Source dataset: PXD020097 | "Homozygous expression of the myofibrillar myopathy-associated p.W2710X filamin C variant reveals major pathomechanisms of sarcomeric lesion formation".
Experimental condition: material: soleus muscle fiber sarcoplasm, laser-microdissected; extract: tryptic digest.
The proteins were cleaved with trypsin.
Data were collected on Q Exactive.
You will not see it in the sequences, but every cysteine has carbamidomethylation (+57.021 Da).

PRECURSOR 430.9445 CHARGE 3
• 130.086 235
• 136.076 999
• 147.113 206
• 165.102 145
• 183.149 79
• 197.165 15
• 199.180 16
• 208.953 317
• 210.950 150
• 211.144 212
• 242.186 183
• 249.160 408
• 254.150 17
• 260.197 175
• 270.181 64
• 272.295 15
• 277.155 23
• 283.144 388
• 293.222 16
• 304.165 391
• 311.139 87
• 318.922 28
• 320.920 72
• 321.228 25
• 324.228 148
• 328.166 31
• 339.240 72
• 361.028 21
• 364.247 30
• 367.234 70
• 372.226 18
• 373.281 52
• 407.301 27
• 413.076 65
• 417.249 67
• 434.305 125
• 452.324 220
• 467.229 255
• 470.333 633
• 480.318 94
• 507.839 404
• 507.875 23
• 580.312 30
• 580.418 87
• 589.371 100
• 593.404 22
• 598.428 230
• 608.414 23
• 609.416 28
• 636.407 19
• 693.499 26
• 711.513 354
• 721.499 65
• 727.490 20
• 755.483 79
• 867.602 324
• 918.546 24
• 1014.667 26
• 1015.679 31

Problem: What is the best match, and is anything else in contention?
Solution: LYFK[Formyl]IKPLLK (fairly confident)

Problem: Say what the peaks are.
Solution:
130.086  y1-NH3
136.076  immonium Y
147.113  y1
183.149  int. PL-CO
211.144  int. PL
242.186  y2-H2O
249.160  a2
260.197  y2
270.181  int. K[Formyl]I
277.155  b2
283.144  int. YF-CO
304.165  int. FK[Formyl]
311.139  int. YF
324.228  int. PLL
339.240  int. IKP
373.281  y3
417.249  int. FK[Formyl]I
434.305  y7^2
452.324  y4-H2O
467.229  int. YFK[Formyl]
470.333  y4
507.839  y8^2
580.312  b4
589.371  y9^2
598.428  y5
711.513  y6
867.602  y7
918.546  b7
1014.667  y8